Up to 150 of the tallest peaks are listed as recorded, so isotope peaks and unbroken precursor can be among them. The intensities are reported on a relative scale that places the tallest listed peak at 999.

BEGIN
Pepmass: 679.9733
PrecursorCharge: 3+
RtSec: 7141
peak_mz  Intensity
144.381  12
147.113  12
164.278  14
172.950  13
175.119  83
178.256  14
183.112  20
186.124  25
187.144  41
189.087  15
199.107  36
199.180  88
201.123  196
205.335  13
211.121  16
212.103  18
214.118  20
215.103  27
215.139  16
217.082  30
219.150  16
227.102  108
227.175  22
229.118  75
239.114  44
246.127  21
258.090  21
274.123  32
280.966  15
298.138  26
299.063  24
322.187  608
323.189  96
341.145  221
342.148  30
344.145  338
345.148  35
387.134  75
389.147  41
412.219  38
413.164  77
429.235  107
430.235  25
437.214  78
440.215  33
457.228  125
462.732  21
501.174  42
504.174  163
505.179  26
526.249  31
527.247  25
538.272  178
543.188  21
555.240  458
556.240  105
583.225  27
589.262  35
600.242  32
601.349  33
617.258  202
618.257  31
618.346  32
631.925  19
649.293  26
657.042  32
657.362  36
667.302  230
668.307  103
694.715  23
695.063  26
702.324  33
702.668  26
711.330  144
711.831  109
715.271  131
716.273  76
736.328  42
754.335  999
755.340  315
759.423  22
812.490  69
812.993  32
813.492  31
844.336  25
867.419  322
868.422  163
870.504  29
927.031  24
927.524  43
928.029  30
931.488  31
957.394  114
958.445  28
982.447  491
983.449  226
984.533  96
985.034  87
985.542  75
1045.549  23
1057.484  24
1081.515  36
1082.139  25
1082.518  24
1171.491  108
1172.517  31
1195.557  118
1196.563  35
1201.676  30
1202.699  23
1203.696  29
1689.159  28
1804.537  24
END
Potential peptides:
1) IDDIC(+57.02)PENVDISETDFR (confidence 0.99)
Mods: carbamidomethylation on C5
Elemental formula: C85H132N22O34S
Monoisotopic mass: 2036.8997 Da
Explained intensity: 77%
Protein's organism: Homo sapiens
Precursor neutral mass: 2036.898 Da
Residues the ladder does not order: I1-D2, P6-E7, E13-T14
Ions assigned:
175.12,y1
322.19,y2
437.21,y3
667.30,y5
754.34,y6
867.42,y7
982.45,y8
1081.52,y9
1195.56,y10
711.33,y12++
229.12,b2
344.15,b3
457.23,b4
617.26,b5
957.39,b8
1171.49,b10
649.29,y5-H2O
736.33,y6-H2O
702.32,y12-H2O++
201.12,a2
429.24,a4
589.26,a5
186.12,internal NV-CO
189.09,internal SE-CO
199.11,internal PE-CO
214.12,internal NV
215.10,internal VD
217.08,internal SE
227.10,internal PE
246.13,internal IC(+57.02)-CO
258.09,internal C(+57.02)P
274.12,internal IC(+57.02)
341.15,internal PEN
387.13,internal C(+57.02)PE
389.15,internal DIC(+57.02)
440.22,internal PENV
501.17,internal C(+57.02)PEN
504.17,internal DDIC(+57.02)
555.24,internal PENVD
323.19,y2 isotope
342.15,internal PEN isotope
345.15,b3 isotope
430.24,a4 isotope
505.18,internal DDIC(+57.02) isotope
556.24,internal PENVD isotope
618.26,b5 isotope
668.31,y5 isotope
711.83,y12++ isotope
755.34,y6 isotope
868.42,y7 isotope
983.45,y8 isotope
1082.52,y9 isotope
1196.56,y10 isotope

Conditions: organism=Homo sapiens. Sample details: strain: OVCAR433; material: exosomes from cell culture; health: epithelial ovarian cancer; method: Q Exactive LC-MS/MS. Frag. method: HCD.